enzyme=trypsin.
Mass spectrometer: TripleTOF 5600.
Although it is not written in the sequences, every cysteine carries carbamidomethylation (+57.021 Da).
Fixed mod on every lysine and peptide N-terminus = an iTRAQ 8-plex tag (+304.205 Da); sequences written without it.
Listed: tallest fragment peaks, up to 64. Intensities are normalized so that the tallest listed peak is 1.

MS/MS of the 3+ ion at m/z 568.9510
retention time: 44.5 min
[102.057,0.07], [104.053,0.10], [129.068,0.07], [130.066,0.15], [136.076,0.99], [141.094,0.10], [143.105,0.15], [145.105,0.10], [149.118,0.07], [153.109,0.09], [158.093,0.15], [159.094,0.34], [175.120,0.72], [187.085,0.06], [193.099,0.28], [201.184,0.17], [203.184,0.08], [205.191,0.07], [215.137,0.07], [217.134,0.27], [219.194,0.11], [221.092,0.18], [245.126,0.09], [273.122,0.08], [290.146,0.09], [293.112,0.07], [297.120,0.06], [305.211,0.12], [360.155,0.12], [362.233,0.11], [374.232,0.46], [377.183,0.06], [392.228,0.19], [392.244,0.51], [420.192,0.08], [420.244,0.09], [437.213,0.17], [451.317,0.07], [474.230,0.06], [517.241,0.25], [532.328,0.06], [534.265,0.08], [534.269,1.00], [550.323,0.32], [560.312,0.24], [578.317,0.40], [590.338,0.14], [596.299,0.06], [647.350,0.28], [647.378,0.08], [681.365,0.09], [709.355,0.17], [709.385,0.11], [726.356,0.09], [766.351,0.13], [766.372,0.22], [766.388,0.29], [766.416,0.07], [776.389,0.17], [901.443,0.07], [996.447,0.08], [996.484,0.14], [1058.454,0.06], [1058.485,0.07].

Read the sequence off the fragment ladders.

Precursor (3+) at m/z 568.9510: neutral mass 1703.831 Da.

Series: y; read from: C-terminus; start: water plus a proton (19.018):
y1 175.120: +156.102 = R
y2 290.146: +115.026 = D
y3 437.213: +147.067 = F
y4 534.265: +97.052 = P
y5 647.350: +113.085 = L/I
y6 776.389: +129.039 = E
y8 996.484: +220.095 = a gap, perhaps G + Y
The gap from the last y ion to the whole peptide (MH+) is 708.35, which corresponds to a gap of unknown composition

b ions, from the N-terminus, starting at a proton (1.007):
b1 392.244: +391.237 = S with the terminal +304.21
b2 578.317: +186.073 = W
b3 709.355: +131.038 = M
b4 766.388: +57.033 = G
b6 1058.485: +292.097 = a gap, perhaps E + Y

Across the two ladders, b 766.388 to the complement of y 776.389: 163.07 = Y

Record: peptide SWMGYELPFDR, matched; mass 1703.828 Da, calculated. The steps do not tell L from I, so the letters chosen there are not shown by the ladders.

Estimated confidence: probable, 90%
Peak assignments: [(104.053, "Imm-M"), (136.076, "Imm-Y"), (158.093, "y1-17"), (159.094, "Imm-W"), (175.120, "y1"), (217.134, "int. PF-28"), (221.092, "int. GY"), (245.126, "int. PF"), (273.122, "y2-17"), (290.146, "y2"), (293.112, "int. YE"), (305.211, "cleaved tag"), (360.155, "int. PFD"), (392.244, "b1"), (420.192, "y3-17"), (437.213, "y3"), (517.241, "y4-17"), (534.265, "y4"), (550.323, "a2"), (560.312, "b2-18"), (578.317, "b2"), (647.350, "y5"), (681.365, "a3"), (709.355, "b3"), (766.388, "b4"), (776.389, "y6"), (996.484, "y8"), (1058.485, "b6")]